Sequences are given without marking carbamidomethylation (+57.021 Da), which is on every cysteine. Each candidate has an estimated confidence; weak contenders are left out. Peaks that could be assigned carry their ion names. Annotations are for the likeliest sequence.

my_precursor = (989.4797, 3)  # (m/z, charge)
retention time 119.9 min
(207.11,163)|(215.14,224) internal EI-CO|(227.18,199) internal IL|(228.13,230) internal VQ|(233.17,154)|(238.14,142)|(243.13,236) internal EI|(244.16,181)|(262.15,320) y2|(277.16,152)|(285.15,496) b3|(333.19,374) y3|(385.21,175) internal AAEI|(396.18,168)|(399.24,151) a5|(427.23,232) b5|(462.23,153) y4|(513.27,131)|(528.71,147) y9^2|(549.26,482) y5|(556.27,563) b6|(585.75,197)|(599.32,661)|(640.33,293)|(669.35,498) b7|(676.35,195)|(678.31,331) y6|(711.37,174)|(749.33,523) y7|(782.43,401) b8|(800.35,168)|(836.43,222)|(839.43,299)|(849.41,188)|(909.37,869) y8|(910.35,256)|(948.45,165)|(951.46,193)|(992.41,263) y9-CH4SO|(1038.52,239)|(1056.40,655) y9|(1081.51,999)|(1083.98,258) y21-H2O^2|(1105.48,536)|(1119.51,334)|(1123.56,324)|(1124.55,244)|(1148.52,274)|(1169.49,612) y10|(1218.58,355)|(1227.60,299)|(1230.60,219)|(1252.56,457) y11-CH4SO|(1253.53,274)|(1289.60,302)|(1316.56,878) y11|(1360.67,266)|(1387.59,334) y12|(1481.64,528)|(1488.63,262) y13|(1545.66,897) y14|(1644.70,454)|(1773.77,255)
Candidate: GVQAAEILGAQGVQVGTAFLM[Oxidation]CAESEASR [confident]
Share of listed intensity explained: 53%
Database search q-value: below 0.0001
Order not shown by the fragments: G1-Q3, G9-V15, S28-R29

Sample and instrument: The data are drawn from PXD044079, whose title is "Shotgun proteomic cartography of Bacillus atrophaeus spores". The sample was obtained from Bacillus atrophaeus ATCC 9372. The sample: strain: ATCC 9372; material: spores; extract: SDS-PAGE single band, trypsin digest. Proteins were proteolysed with trypsin. Analysis was carried out on Q Exactive HF.